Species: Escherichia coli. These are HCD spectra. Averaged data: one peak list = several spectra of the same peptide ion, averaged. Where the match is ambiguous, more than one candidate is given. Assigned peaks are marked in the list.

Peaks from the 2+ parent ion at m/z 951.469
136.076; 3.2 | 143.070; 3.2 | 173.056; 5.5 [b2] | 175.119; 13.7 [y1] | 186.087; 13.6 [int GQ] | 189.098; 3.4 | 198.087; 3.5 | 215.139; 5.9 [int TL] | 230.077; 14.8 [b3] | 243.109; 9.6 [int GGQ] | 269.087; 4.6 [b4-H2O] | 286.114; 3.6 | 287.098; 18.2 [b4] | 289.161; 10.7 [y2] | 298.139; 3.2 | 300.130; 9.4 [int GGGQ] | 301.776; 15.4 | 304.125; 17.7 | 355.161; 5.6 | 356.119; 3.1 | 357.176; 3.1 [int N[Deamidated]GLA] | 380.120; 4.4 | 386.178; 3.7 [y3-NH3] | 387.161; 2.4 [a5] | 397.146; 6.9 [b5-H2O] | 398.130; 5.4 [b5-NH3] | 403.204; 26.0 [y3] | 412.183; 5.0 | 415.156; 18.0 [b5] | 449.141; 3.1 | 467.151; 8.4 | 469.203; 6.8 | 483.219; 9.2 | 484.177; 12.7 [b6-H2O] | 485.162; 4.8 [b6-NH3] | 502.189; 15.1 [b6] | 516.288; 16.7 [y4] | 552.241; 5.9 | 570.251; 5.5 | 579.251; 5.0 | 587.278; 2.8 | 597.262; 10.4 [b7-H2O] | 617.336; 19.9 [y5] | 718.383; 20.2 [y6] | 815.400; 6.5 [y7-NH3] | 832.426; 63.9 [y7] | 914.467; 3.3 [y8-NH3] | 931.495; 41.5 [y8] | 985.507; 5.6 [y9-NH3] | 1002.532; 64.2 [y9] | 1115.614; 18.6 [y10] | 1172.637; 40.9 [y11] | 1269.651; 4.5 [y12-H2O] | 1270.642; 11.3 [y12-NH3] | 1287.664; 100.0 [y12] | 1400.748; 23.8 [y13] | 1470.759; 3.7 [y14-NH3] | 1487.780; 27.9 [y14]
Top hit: DGGGQSLN[Deamidated]GLAVNTTLNNR (secure, 99%)
Calculated mass: 1900.9239 Da; Residues whose order the peaks leave open: D1-G2